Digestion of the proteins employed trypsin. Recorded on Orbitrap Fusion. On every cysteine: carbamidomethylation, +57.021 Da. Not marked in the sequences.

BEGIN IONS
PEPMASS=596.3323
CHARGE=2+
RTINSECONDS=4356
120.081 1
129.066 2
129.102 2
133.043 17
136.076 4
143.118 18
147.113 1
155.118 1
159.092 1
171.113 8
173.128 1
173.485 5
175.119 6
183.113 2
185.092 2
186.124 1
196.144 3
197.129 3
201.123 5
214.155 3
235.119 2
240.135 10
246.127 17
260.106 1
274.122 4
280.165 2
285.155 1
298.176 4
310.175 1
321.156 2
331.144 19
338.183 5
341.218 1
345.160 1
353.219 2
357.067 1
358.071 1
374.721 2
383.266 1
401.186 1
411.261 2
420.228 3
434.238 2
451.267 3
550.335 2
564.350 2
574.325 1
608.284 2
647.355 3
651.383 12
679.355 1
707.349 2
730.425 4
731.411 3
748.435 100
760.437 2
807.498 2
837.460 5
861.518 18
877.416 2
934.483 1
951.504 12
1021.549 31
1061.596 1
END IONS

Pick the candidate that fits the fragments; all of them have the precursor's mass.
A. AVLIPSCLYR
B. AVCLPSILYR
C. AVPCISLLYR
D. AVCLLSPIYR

AVCLPSILYR, candidate B. In terms of matched b and y ions, the counts are 5 for A, 11 for B, 7 for C and 9 for D.

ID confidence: 0.99
Assignments: [(748.435, "y6"), (1021.549, "y8"), (331.144, "b3"), (143.118, "a2"), (861.518, "y7"), (246.127, "CL-28 internal"), (133.043, "Imm-C(cam)"), (651.383, "y5"), (171.113, "b2"), (175.119, "y1"), (201.123, "SI internal"), (338.183, "y2"), (274.122, "CL internal"), (136.076, "Imm-Y"), (730.425, "y6-18"), (298.176, "LPS internal"), (731.411, "y6-17"), (451.267, "y3"), (564.350, "y4"), (321.156, "y2-17"), (411.261, "LPSI internal"), (280.165, "LPS-18 internal"), (374.721, "y6^2"), (183.113, "SI-18 internal"), (185.092, "PS internal"), (434.238, "y3-17"), (574.325, "PSILY internal"), (173.128, "SI-28 internal"), (260.106, "VC internal")]